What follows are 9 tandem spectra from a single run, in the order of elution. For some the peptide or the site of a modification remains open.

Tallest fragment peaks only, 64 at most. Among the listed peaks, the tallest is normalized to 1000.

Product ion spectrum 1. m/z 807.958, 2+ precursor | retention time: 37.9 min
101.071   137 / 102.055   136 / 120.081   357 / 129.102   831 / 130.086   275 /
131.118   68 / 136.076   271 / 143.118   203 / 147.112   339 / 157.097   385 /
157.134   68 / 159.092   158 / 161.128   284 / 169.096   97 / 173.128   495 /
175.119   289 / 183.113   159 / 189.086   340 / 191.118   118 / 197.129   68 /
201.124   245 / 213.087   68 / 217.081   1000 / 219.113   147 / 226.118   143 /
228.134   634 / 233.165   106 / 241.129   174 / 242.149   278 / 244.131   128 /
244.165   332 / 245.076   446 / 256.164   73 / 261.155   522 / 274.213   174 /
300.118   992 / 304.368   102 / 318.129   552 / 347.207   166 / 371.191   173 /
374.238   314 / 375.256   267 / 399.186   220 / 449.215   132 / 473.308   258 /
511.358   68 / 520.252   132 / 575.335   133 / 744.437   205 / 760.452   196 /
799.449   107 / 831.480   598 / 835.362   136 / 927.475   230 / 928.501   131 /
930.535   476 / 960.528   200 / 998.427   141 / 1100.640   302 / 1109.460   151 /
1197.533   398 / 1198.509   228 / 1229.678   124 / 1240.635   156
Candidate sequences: no confident match

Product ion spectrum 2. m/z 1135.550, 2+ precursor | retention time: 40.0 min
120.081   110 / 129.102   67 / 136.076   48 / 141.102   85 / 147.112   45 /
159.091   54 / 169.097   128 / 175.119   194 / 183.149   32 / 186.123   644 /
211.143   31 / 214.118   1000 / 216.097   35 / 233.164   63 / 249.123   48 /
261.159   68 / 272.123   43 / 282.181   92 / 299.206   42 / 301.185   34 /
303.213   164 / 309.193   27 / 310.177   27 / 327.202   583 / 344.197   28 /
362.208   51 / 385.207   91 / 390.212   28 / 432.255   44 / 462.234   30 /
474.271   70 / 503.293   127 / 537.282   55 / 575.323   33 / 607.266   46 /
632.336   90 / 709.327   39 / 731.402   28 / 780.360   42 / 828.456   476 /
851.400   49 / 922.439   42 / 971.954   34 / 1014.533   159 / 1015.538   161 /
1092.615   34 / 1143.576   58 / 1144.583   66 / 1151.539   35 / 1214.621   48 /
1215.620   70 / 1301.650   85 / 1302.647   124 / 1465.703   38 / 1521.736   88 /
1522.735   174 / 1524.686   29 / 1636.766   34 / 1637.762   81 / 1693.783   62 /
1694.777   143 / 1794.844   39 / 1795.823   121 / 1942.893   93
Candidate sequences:
- NVIFTGN(+0.98)GYSAEWPVEAEKR via the M+2 peak | highly likely
Modified residues: deamidation on N7; Intensity explained: 79%; Bonds covered: 17 of 19; Stretches of unproven order: N1-V2, G8-Y9
Ion assignments: 175.119 -> y1, 303.213 -> y2, 432.255 -> y3, 503.293 -> y4, 731.402 -> y6, 828.456 -> y7, 1014.533 -> y8, 1143.576 -> y9, 1214.621 -> y10, 1301.650 -> y11, 1521.736 -> y13, 1693.783 -> y15, 1794.844 -> y16, 214.118 -> b2, 327.202 -> b3, 474.271 -> b4, 575.323 -> b5, 632.336 -> b6, 1636.766 -> b15, 309.193 -> b3-H2O, 310.177 -> b3-NH3, 186.123 -> a2, 299.206 -> a3, 233.164 -> internal IF-CO, 249.123 -> internal FT, 261.159 -> internal IF, 344.197 -> internal IFT-H2O, 362.208 -> internal IFT, 120.081 -> immonium F, 136.076 -> immonium Y, 159.091 -> immonium W, 1015.538 -> y8 13C, 1144.583 -> y9 13C, 1215.620 -> y10 13C, 1302.647 -> y11 13C, 1522.735 -> y13 13C, 1637.762 -> b15 13C, 1694.777 -> y15 13C

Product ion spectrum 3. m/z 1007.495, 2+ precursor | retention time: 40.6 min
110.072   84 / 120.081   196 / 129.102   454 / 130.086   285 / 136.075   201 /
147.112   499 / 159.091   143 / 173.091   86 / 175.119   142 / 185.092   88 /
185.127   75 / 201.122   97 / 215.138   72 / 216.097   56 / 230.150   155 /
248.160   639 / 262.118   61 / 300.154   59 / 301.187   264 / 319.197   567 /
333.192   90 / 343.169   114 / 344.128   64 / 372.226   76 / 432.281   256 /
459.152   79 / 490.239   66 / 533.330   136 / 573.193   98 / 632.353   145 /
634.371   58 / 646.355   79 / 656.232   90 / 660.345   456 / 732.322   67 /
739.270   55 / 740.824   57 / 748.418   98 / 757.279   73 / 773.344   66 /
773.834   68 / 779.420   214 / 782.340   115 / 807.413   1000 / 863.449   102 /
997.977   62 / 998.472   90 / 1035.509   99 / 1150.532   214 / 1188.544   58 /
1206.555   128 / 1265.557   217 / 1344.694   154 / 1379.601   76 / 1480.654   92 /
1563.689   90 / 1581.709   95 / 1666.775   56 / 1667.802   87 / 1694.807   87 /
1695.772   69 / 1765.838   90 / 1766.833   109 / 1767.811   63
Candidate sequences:
- RGEFGIFPMDDNTTLATK via the M+1 peak | almost certain
Modified residues: none; Intensity explained: 80%; Bonds covered: 13 of 17; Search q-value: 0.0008; Protein: Triosephosphate isomerase (PCOR1329_LOCUS8507, A0ABN9Q7H6); Stretches of unproven order: R1-E3, G5-I6, P8-M9
Ion assignments: 147.112 -> y1, 248.160 -> y2, 319.197 -> y3, 432.281 -> y4, 533.330 -> y5, 634.371 -> y6, 748.418 -> y7, 863.449 -> y8, 1206.555 -> y11, 343.169 -> b3, 490.239 -> b4, 660.345 -> b6, 807.413 -> b7, 1035.509 -> b9, 1150.532 -> b10, 1265.557 -> b11, 1379.601 -> b12, 1480.654 -> b13, 740.824 -> b13 2+, 1581.709 -> b14, 1765.838 -> b16, 129.102 -> y1-H2O, 130.086 -> y1-NH3, 230.150 -> y2-H2O, 301.187 -> y3-H2O, 1188.544 -> y11-H2O, 732.322 -> b13-NH3 2+, 1563.689 -> b14-H2O, 782.340 -> b14-H2O 2+, 632.353 -> a6, 779.420 -> a7, 997.977 -> p-H2O 2+, 998.472 -> p-NH3 2+, 173.091 -> internal AT, 185.127 -> internal LA, 215.138 -> internal TL, 216.097 -> internal NT, 344.128 -> internal PMD, 459.152 -> internal PMDD, 573.193 -> internal PMDDN, 120.081 -> immonium F, 1766.833 -> b16 13C

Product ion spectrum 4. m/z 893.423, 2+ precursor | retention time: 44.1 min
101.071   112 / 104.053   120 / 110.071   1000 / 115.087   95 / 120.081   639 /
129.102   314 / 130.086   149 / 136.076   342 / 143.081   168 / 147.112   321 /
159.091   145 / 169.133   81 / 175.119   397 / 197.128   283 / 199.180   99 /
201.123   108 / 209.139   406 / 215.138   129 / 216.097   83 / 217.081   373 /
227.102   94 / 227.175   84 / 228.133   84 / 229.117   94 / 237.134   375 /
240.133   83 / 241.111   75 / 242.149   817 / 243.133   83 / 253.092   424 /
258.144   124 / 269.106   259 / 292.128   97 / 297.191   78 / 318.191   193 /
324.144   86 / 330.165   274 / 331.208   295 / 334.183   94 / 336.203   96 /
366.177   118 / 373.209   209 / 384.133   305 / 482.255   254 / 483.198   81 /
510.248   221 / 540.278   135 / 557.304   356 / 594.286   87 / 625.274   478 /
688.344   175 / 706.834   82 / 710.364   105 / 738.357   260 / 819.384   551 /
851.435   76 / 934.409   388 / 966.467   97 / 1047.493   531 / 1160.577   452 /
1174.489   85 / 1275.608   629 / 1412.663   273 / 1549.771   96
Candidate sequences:
- AAVMHDIIDMMPEGVR via the M+1 peak | highly likely
Modified residues: none; Intensity explained: 64%; Bonds covered: 12 of 15; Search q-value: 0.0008; Protein: PROCN domain-containing protein (PCOR1329_LOCUS84103, A0ABN9YFG4); Stretches of unproven order: P12-E13, G14-V15
Ion assignments: 175.119 -> y1, 331.208 -> y3, 557.304 -> y5, 688.344 -> y6, 819.384 -> y7, 934.409 -> y8, 1047.493 -> y9, 1160.577 -> y10, 1275.608 -> y11, 1412.663 -> y12, 706.834 -> y12 2+, 143.081 -> b2, 242.149 -> b3, 510.248 -> b5, 625.274 -> b6, 738.357 -> b7, 851.435 -> b8, 966.467 -> b9, 540.278 -> y5-NH3, 115.087 -> a2, 482.255 -> a5, 710.364 -> a7, 199.180 -> internal II-CO, 201.123 -> internal DI-CO, 227.102 -> internal PE, 227.175 -> internal II, 229.117 -> internal DI, 241.111 -> internal MH-CO, 253.092 -> internal HD, 269.106 -> internal MH, 366.177 -> internal HDI, 384.133 -> internal MHD, 483.198 -> internal VMHD, 104.053 -> immonium M, 110.071 -> immonium H

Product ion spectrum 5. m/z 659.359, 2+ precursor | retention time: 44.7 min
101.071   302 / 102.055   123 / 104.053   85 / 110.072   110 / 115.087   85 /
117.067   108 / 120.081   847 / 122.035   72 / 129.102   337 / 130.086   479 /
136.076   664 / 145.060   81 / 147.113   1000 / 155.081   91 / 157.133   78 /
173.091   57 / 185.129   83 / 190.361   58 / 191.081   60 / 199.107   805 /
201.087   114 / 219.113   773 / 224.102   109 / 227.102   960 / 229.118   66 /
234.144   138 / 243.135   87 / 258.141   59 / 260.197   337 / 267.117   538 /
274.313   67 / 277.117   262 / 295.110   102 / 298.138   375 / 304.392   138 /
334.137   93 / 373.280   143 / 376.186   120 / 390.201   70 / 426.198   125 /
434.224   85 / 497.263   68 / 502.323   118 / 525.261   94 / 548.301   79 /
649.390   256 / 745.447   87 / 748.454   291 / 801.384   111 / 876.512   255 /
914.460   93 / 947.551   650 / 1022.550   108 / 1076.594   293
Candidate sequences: unknown

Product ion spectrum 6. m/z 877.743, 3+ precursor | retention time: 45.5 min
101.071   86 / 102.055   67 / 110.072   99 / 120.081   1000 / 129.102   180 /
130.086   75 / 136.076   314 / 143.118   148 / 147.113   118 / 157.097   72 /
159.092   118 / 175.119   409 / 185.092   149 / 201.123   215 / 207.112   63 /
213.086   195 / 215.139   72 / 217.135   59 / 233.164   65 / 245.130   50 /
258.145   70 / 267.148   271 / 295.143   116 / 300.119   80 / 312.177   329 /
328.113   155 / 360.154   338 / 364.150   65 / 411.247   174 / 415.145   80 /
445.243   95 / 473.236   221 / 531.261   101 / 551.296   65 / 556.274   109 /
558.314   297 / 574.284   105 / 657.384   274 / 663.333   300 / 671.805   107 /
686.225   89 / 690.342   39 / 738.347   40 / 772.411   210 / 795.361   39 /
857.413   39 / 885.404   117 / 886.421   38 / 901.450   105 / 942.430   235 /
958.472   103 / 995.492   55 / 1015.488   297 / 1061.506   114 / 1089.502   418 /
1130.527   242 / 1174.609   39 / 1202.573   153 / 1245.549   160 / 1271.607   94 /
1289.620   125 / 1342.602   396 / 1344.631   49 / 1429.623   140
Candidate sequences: unassigned

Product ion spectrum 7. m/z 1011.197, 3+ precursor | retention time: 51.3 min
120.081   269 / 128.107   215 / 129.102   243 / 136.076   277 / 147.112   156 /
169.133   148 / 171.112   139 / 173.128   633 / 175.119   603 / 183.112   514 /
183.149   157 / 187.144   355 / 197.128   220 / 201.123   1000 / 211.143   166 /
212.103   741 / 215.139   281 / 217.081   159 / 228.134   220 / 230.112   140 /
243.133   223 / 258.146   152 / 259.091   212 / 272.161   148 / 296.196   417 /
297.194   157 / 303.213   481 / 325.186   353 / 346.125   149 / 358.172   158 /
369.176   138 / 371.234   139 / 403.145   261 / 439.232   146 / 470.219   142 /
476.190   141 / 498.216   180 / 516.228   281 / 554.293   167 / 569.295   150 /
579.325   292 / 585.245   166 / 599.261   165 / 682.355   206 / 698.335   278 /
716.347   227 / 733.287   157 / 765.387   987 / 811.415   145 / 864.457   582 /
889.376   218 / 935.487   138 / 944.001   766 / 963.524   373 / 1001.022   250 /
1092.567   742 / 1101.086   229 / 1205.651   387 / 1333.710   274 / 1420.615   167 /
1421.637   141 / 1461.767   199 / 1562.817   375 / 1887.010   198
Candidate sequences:
- VTIGSEELSLNPNITQQIEVVGEFEKR via the M+2 peak | almost certain
Modified residues: none; Intensity explained: 81%; Bonds covered: 16 of 26; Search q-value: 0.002; Protein: RNA helicase (PCOR1329_LOCUS36032, A0ABN9T6G5); Stretches of unproven order: V1-T2, I3-E7, S9-L10, P12-I14, G22-E23, F24-E25
Ion assignments: 175.119 -> y1, 303.213 -> y2, 579.325 -> y4, 765.387 -> y6, 864.457 -> y7, 963.524 -> y8, 1092.567 -> y9, 1205.651 -> y10, 1333.710 -> y11, 1461.767 -> y12, 1562.817 -> y13, 1887.010 -> y16, 944.001 -> y16 2+, 1001.022 -> y17 2+, 1101.086 -> y19 2+, 201.123 -> b2, 716.347 -> b7, 935.487 -> y16-NH3 2+, 183.112 -> b2-H2O, 296.196 -> b3-H2O, 569.295 -> b6-H2O, 698.335 -> b7-H2O, 811.415 -> b8-H2O, 173.128 -> a2, 171.112 -> internal IG, 187.144 -> internal TI-CO, 197.128 -> internal TI-H2O, 212.103 -> internal NP, 215.139 -> internal TI, 217.081 -> internal SE, 228.134 -> internal LN, 230.112 -> internal TQ, 243.133 -> internal EL, 258.146 -> internal EK, 259.091 -> internal EE, 272.161 -> internal TIG, 325.186 -> internal LNP, 346.125 -> internal SEE, 358.172 -> internal TQQ, 403.145 -> internal GSEE, 439.232 -> internal LNPN, 554.293 -> internal PNITQ, 682.355 -> internal PNITQQ, 120.081 -> immonium F

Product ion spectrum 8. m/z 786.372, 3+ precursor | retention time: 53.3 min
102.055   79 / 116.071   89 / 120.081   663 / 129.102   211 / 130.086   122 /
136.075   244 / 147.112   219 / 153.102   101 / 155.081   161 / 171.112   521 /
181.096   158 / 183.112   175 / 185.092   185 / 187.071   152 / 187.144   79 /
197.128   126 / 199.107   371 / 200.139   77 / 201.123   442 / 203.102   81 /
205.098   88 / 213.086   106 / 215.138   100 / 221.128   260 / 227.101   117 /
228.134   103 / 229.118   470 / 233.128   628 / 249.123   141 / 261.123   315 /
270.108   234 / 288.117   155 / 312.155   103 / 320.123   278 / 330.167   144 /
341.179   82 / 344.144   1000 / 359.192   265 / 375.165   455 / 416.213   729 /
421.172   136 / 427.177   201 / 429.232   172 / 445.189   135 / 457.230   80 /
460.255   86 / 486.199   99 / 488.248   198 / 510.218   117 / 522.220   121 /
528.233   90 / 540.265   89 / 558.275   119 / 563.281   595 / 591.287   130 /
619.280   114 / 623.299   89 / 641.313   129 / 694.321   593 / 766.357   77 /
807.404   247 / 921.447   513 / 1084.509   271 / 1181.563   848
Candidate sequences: unassigned

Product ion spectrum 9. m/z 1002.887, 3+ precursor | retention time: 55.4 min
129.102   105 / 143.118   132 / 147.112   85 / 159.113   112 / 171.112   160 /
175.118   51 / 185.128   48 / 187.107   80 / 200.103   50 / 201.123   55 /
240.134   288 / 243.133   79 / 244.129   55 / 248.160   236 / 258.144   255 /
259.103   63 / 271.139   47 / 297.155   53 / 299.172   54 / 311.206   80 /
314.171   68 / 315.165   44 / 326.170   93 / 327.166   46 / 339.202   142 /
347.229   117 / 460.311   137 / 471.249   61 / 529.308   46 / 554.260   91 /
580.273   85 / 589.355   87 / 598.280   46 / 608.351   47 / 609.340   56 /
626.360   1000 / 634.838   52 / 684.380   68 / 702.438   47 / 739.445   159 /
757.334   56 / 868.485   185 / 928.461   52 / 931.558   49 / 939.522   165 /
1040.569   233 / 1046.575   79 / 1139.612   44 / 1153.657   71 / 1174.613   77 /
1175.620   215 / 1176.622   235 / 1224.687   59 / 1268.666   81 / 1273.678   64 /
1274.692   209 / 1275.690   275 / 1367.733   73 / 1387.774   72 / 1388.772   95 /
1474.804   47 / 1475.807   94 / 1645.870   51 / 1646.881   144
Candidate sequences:
- LAELGLAKDEVEVLETAALTAELPPGSLR via the M+1 peak | almost certain
Modified residues: none; Intensity explained: 43%; Bonds covered: 14 of 28; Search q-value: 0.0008; Protein: phosphoenolpyruvate carboxylase (PCOR1329_LOCUS59042, A0ABN9VP32); Stretches of unproven order: L1-A2, L4-E10, L14-A17, L19-T20, P25-L28
Ion assignments: 175.118 -> y1, 529.308 -> y5, 626.360 -> y6, 739.445 -> y7, 868.485 -> y8, 939.522 -> y9, 1153.657 -> y11, 1224.687 -> y12, 185.128 -> b2, 314.171 -> b3, 1040.569 -> b10, 1139.612 -> b11, 1268.666 -> b12, 634.838 -> b12 2+, 1367.733 -> b13, 684.380 -> b13 2+, 608.351 -> y6-H2O, 609.340 -> y6-NH3, 240.134 -> internal GSL-H2O, 244.129 -> internal TAA, 258.144 -> internal GSL, 315.165 -> internal AKD

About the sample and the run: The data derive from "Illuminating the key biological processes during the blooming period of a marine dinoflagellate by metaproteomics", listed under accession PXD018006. In terms of species, the sample is from Prorocentrum donghaiense. Metaproteomic comparison of field-collected cells of the bloom-forming marine dinoflagellate Prorocentrum donghaiense at non-bloom, mid-bloom and late-bloom stages, asking how high biomass growth is sustained under low CO2 and inorganic nutrients. The deposited runs appear to be high-pH fractions of peptide samples. Trypsin digestion, Strata-X C18 desalting, high-pH reversed-phase fractionation into 10 fractions, each analysed twice by nano-LC-MS/MS on a Q Exactive HF, data-dependent top-30 acquisition, label-free. Protein digestion was performed with trypsin. MS2 spectra: HCD, acquired on Q Exactive HF.